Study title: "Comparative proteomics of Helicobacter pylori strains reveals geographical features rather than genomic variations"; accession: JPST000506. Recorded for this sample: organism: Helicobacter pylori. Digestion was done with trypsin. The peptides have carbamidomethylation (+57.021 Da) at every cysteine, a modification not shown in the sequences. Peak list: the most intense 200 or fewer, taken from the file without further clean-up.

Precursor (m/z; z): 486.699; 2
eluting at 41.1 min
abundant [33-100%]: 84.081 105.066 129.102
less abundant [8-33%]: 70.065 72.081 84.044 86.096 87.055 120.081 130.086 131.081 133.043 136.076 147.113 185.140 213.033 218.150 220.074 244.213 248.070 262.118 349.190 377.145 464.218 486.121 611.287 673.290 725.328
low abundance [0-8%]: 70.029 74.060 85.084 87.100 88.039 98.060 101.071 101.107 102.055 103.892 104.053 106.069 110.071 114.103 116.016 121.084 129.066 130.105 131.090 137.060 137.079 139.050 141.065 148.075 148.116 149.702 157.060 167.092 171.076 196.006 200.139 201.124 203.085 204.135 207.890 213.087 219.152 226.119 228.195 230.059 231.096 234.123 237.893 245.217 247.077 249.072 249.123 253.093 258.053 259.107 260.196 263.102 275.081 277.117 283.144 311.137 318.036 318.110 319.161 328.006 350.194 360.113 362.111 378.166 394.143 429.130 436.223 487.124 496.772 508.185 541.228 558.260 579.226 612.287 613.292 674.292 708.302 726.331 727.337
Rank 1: SCNFDMAK
Conf.: high
Matched intensity: 47%
Bond coverage: 6 of 7
Protein: Putative beta-lactamase HcpE (hcpE, O25021)
Protein positions: 159-166
Protein's organism: Helicobacter pylori
Neutral mass: 971.383 Da
Identified fragments: 84.081 -> K-NH3 immonium, 85.084 -> K-NH3 immonium 13C, 87.055 -> N immonium, 88.039 -> D immonium, 101.107 -> K immonium, 104.053 -> M immonium, 120.081 -> F immonium, 121.084 -> F immonium 13C, 129.102 -> y1-H2O, 130.086 -> y1-NH3, 130.105 -> y1-H2O 13C, 131.090 -> y1-NH3 13C, 133.043 -> C(cam) immonium, 147.113 -> y1, 148.116 -> y1 13C, 200.139 -> y2-H2O, 201.124 -> y2-NH3, 218.150 -> y2, 219.152 -> y2 13C, 220.074 -> a2, 230.059 -> b2-H2O, 248.070 -> b2, 249.072 -> b2 13C, 318.110 -> internal DMA, 349.190 -> y3, 350.194 -> y3 13C, 362.111 -> b3, 377.145 -> internal NFD, 394.143 -> internal FDM, 464.218 -> y4, 508.185 -> internal NFDM, 611.287 -> y5, 612.287 -> y5 13C, 613.292 -> y5 13C2, 708.302 -> y6-NH3, 725.328 -> y6, 726.331 -> y6 13C, 727.337 -> y6 13C2